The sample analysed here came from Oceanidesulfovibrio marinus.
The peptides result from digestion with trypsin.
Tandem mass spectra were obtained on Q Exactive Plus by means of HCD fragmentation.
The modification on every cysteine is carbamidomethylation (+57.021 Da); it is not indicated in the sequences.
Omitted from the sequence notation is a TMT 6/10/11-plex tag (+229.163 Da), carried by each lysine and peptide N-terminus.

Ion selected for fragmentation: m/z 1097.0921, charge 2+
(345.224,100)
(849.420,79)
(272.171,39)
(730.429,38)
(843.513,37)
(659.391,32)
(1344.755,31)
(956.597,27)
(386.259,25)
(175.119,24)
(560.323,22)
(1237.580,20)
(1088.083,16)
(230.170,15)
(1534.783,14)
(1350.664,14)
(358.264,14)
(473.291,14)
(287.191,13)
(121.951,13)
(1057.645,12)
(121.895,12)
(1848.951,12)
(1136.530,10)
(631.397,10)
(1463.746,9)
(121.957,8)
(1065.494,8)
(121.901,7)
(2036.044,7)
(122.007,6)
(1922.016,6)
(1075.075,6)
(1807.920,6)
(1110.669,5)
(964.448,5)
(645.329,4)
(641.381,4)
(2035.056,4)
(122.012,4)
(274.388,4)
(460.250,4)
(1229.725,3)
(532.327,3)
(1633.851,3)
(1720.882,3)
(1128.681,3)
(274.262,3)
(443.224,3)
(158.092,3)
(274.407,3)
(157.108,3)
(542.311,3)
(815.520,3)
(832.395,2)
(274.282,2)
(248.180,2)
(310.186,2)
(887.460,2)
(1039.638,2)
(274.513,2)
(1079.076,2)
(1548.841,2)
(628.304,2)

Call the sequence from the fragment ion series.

Converting the precursor at m/z 1097.0921 (2+) to neutral mass gives 2192.170 Da.

y ions, from the C-terminus, starting at water plus a proton (19.018):
y1 175.119: +156.101 = R
y3 345.224: +170.105 = possibly A + V, or G + L/I
y4 460.250: +115.026 = D
y6 645.329: +185.079 = possibly A + N, or G + Q
y8 849.420: +204.091 = possibly F + G
y9 964.448: +115.028 = D
y10 1065.494: +101.046 = T
y11 1136.530: +71.036 = A
y12 1237.580: +101.050 = T
y13 1350.664: +113.084 = L/I
y14 1463.746: +113.082 = L/I
y15 1534.783: +71.037 = A
y16 1633.851: +99.068 = V
y17 1720.882: +87.031 = S
y18 1807.920: +87.038 = S
The gap from the last y ion to the whole peptide (MH+) is 385.26, which corresponds to possibly R, or G + V, after taking off the terminal +229.16

b ladder from the N-terminus, baseline proton = 1.007:
b1 287.191: +286.184 = G with the terminal +229.16
b2 386.259: +99.068 = V
b3 473.291: +87.032 = S
b4 560.323: +87.032 = S
b5 659.391: +99.068 = V
b6 730.429: +71.038 = A
b7 843.513: +113.084 = L/I
b8 956.597: +113.084 = L/I
b9 1057.645: +101.048 = T
b10 1128.681: +71.036 = A
b11 1229.725: +101.044 = T
b12 1344.755: +115.030 = D
b14 1548.841: +204.086 = possibly F + G
b? 1848.951: +300.110 = possibly H + Y, or N + W
The whole peptide (MH+ - H2O) lies 326.22 above the last b ion, matching a stretch that the mass alone does not identify

That gives GVSSVALLTATD[204.086 Da][185.079 Da]D[170.105 Da]R; these steps do not settle the rest. Any L could be I.

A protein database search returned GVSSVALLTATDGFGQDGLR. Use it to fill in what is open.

The gap of 204.086 is GF, calculated 204.090.
The gap of 185.079 is GQ, calculated 185.080.
The gap of 170.105 is GL, calculated 170.106.
Its calculated mass is 2192.164 Da, and the precursor gives 2192.170.

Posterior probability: 0.99
Annotated peaks:
y1 175.119
y3 345.224
y4 460.250
y6 645.329
y8 849.420
y9 964.448
y10 1065.494
y11 1136.530
y12 1237.580
y13 1350.664
y14 1463.746
y15 1534.783
y16 1633.851
y17 1720.882
y18 1807.920
b1 287.191
b2 386.259
b3 473.291
b4 560.323
b5 659.391
b6 730.429
b7 843.513
b8 956.597
b9 1057.645
b10 1128.681
b11 1229.725
b12 1344.755
b14 1548.841
b17 1848.951
y1-18 157.108
y1-17 158.092
y4-17 443.224
y6-17 628.304
y8-17 832.395
b4-18 542.311
b5-18 641.381
b9-18 1039.638
b10-18 1110.669
a2 358.264
a4 532.327
a5 631.397
a7 815.520
p-18^2 1088.083
tag ion 230.170